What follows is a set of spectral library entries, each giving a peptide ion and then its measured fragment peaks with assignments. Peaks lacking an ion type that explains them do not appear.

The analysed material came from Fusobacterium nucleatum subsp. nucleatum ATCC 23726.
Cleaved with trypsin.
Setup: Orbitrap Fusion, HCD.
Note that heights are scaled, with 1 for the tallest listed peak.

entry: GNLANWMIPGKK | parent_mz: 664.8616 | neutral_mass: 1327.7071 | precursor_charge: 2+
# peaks
129.102/0.223 y(1)-H2O+
130.087/0.044 y(1)-NH3+
147.113/0.075 y(1)+
155.045/0.064 b(2)-NH3+
159.092/0.047 immonium W
172.072/0.382 b(2)+
257.162/0.060 a(3)+
257.198/0.017 y(2)-H2O+
268.130/0.024 b(3)-NH3+
275.208/0.061 y(2)+
283.177/0.274 internal PGK
285.157/0.202 b(3)+
299.172/0.028 internal NLA
332.230/0.065 y(3)+
339.167/0.028 b(4)-NH3+
356.194/0.029 b(4)+
372.168/0.071 internal ANW
396.262/0.020 internal IPGK
411.273/0.056 y(4)-H2O+
429.283/1.000 y(4)+
432.171/0.087 internal NWM
453.211/0.039 b(5)-NH3+
503.208/0.031 internal ANWM
542.368/0.099 y(5)+
639.289/0.028 b(6)-NH3+
673.407/0.086 y(6)+
770.331/0.031 b(7)-NH3+
859.488/0.071 y(7)+
956.503/0.022 y(8)-NH3+
973.531/0.093 y(8)+
1044.568/0.067 y(9)+
Confidence: firm